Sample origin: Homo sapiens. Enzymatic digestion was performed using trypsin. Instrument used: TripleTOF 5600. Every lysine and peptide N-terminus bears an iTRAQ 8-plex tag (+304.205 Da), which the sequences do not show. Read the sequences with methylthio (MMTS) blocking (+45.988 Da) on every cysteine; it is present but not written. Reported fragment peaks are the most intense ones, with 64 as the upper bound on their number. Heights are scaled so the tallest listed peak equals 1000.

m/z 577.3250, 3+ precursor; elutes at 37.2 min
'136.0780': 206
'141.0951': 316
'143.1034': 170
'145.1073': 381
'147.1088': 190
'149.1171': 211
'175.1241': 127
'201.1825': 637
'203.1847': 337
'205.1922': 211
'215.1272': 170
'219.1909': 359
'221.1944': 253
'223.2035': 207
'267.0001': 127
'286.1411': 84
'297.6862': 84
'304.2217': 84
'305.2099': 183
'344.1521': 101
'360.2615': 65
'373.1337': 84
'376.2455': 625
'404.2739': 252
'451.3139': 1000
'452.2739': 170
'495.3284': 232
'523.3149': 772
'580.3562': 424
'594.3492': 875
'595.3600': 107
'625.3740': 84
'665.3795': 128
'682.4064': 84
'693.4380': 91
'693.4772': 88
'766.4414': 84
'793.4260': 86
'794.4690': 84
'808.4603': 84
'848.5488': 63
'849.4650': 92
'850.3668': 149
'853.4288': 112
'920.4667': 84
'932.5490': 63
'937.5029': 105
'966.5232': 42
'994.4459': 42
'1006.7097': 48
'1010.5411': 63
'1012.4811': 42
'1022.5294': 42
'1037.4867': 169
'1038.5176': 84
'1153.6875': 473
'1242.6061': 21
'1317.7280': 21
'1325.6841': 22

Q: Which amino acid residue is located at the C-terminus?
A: That is lysine (K).

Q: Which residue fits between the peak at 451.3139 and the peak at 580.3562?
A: The spacing of 129.0423 matches glutamate (E), whose residue mass is 129.0426.

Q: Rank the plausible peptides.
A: {"AFAAQEDLEK": 0.99}

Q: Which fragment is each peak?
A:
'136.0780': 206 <?>
'141.0951': 316 <?>
'143.1034': 170 <?>
'145.1073': 381 <?>
'147.1088': 190 <?>
'149.1171': 211 <?>
'175.1241': 127 <?>
'201.1825': 637 <?>
'203.1847': 337 <?>
'205.1922': 211 <?>
'215.1272': 170 <?>
'219.1909': 359 <?>
'221.1944': 253 <?>
'223.2035': 207 <?>
'267.0001': 127 <?>
'286.1411': 84 <?>
'297.6862': 84 <?>
'304.2217': 84 <?>
'305.2099': 183 <whole tag>
'344.1521': 101 <?>
'360.2615': 65 <?>
'373.1337': 84 <int(QED)>
'376.2455': 625 <b1>
'404.2739': 252 <?>
'451.3139': 1000 <y1>
'452.2739': 170 <?>
'495.3284': 232 <?>
'523.3149': 772 <b2>
'580.3562': 424 <y2>
'594.3492': 875 <b3>
'595.3600': 107 <?>
'625.3740': 84 <?>
'665.3795': 128 <b4>
'682.4064': 84 <?>
'693.4380': 91 <y3>
'693.4772': 88 <?>
'766.4414': 84 <?>
'793.4260': 86 <?>
'794.4690': 84 <?>
'808.4603': 84 <y4>
'848.5488': 63 <?>
'849.4650': 92 <?>
'850.3668': 149 <?>
'853.4288': 112 <?>
'920.4667': 84 <y5-NH3>
'932.5490': 63 <?>
'937.5029': 105 <y5>
'966.5232': 42 <?>
'994.4459': 42 <?>
'1006.7097': 48 <?>
'1010.5411': 63 <?>
'1012.4811': 42 <?>
'1022.5294': 42 <?>
'1037.4867': 169 <?>
'1038.5176': 84 <?>
'1153.6875': 473 <?>
'1242.6061': 21 <?>
'1317.7280': 21 <?>
'1325.6841': 22 <?>

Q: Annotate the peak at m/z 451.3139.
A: The ion y1 accounts for m/z 451.3139: the last residue (K), charge 1+.

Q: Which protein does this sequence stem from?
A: Radixin (RDX, P35241), residues 449 to 458.